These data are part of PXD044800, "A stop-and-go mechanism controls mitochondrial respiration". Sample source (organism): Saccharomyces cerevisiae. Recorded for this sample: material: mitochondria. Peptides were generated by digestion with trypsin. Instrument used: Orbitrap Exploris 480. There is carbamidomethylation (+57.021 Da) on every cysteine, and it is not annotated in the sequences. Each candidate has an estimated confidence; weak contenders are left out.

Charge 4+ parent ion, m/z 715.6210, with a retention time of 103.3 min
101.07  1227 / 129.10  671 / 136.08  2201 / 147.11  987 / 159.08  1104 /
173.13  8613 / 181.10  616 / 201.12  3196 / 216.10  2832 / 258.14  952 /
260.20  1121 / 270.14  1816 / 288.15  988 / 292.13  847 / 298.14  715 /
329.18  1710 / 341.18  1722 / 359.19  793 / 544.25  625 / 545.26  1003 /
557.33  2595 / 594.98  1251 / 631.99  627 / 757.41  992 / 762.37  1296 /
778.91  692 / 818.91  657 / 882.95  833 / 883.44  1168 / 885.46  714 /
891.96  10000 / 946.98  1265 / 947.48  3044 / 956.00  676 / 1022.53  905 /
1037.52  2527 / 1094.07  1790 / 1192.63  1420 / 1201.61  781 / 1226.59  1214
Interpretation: SLSAVSQLYQPENHLGLHQAEPAEIK
ID confidence: 99%
Modified residues: none; Chemical formula: C126H199N35O41; Calculated monoisotopic mass: 2858.4563 Da; Error: -0.5 ppm; Matched intensity: 91%; Cleavages seen: 16 of 25; Protein: Rotenone-insensitive NADH-ubiquinone oxidoreductase, mitochondrial (NDI1, P32340); Observed mass: 2858.455 Da; Order taken from the database: S1-L2, S6-Q7, P11-E12, N13-L15, G16-L17, A20-E21, P22-E24
What each peak is:
101.07  1227 <immonium Q> / 129.10  671 <y1-H2O> / 136.08  2201 <immonium Y> / 147.11  987 <y1> / 159.08  1104 <int(SA)> /
173.13  8613 <a2> / 181.10  616 <unknown> / 201.12  3196 <b2> / 216.10  2832 <int(SQ)> / 258.14  952 <int(SAV)> /
260.20  1121 <y2> / 270.14  1816 <b3-H2O> / 288.15  988 <b3> / 292.13  847 <int(YQ)> / 298.14  715 <int(AEP)> /
329.18  1710 <int(SQL)> / 341.18  1722 <b4-H2O> / 359.19  793 <b4> / 544.25  625 <unknown> / 545.26  1003 <unknown> /
557.33  2595 <y5> / 594.98  1251 <y16^3> / 631.99  627 <unknown> / 757.41  992 <y7> / 762.37  1296 <unknown> /
778.91  692 <y14^2> / 818.91  657 <unknown> / 882.95  833 <y16-H2O^2> / 883.44  1168 <y16-NH3^2> / 885.46  714 <y8> /
891.96  10000 <y16^2> / 946.98  1265 <y17-H2O^2> / 947.48  3044 <y17-NH3^2> / 956.00  676 <y17^2> / 1022.53  905 <y9> /
1037.52  2527 <y18^2> / 1094.07  1790 <y19^2> / 1192.63  1420 <y11> / 1201.61  781 <y21^2> / 1226.59  1214 <unknown>